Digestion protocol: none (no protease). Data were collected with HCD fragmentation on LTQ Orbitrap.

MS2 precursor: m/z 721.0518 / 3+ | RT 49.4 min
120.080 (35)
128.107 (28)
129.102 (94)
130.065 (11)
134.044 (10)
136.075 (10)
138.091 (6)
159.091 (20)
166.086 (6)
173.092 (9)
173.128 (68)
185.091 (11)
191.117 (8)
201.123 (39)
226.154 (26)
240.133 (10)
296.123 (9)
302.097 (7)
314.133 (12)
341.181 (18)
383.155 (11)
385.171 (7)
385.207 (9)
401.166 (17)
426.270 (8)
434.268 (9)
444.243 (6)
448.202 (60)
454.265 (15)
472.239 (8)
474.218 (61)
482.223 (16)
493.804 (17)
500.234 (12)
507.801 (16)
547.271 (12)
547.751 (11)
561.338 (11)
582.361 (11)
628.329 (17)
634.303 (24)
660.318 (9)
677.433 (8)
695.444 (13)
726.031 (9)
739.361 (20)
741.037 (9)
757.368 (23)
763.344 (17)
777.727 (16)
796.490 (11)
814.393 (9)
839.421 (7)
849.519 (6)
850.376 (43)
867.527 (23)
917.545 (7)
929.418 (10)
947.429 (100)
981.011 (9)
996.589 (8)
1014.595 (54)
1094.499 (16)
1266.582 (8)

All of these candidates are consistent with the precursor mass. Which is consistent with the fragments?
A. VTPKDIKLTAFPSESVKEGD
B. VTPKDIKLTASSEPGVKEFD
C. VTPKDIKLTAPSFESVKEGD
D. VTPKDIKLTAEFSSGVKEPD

A, namely VTPKDIKLTAFPSESVKEGD. Matched b and y ions per candidate: 14 for A, 7 for B, 11 for C and 7 for D.

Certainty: very strong, 99%
Labelled peaks: 120.080 F immonium | 134.044 y1+ | 173.092 TA internal | 173.128 a2+ | 185.091 PS internal | 201.123 b2+ | 226.154 PK internal | 296.123 PSE-H2O internal | 302.097 y3-H2O+ | 314.133 PSE internal | 341.181 PKD internal | 401.166 PSES internal | 426.270 b4+ | 444.243 ESVK internal | 448.202 y4+ | 454.265 PKDI internal | 474.218 y9++ | 500.234 PSESV internal | 547.271 y5+ | 547.751 y10++ | 582.361 PKDIK internal | 628.329 PSESVK internal | 634.303 y6+ | 695.444 PKDIKL internal | 763.344 y7+ | 850.376 y8+ | 929.418 y9-H2O+ | 947.429 y9+ | 981.011 y18++ | 1094.499 y10+ | 1266.582 y12+